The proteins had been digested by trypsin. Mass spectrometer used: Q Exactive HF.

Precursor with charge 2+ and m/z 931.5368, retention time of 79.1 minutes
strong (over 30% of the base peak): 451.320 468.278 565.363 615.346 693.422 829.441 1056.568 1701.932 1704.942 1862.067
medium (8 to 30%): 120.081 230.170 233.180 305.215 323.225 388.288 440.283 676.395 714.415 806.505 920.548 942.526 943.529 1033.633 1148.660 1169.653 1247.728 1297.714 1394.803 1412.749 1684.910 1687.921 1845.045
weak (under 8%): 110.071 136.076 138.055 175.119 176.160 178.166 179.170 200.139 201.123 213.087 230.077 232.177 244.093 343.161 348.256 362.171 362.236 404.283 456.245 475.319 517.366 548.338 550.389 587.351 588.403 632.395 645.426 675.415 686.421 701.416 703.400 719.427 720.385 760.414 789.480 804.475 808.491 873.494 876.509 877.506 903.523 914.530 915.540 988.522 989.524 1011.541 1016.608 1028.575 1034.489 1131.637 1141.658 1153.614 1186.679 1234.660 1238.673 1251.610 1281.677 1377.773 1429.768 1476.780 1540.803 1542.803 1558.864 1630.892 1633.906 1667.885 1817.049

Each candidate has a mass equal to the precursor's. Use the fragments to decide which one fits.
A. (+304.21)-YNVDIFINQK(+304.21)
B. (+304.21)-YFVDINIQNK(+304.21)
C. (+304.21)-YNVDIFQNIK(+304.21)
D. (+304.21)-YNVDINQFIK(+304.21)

B. Matched b and y ions: 7 for A, 17 for B, 5 for C and 3 for D.

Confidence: 0.99
Marked peaks: 1862.067 [precursor], 829.441 [b4], 1056.568 [b6], 468.278 [b1], 615.346 [b2], 451.320 [y1], 693.422 [y3], 565.363 [y2], 920.548 [y5], 1169.653 [b7], 305.215 [intact tag], 714.415 [b3], 1033.633 [y6], 1148.660 [y7], 806.505 [y4], 440.283 [a1], 943.529 [b5 13C], 1297.714 [b8], 942.526 [b5], 120.081 [immonium F], 1394.803 [y9], 676.395 [y3-NH3], 1247.728 [y8], 587.351 [a2], 1141.658 [a7], 686.421 [a3], 903.523 [y5-NH3], 1028.575 [a6], 136.076 [immonium Y], 915.540 [a5 13C], 1131.637 [y7-NH3], 914.530 [a5], 1016.608 [y6-NH3], 1377.773 [y9-NH3], 675.415 [y3-H2O], 548.338 [y2-NH3], 343.161 [internal DIN], 789.480 [y4-NH3], 456.245 [internal DINI], 362.171 [internal FVD]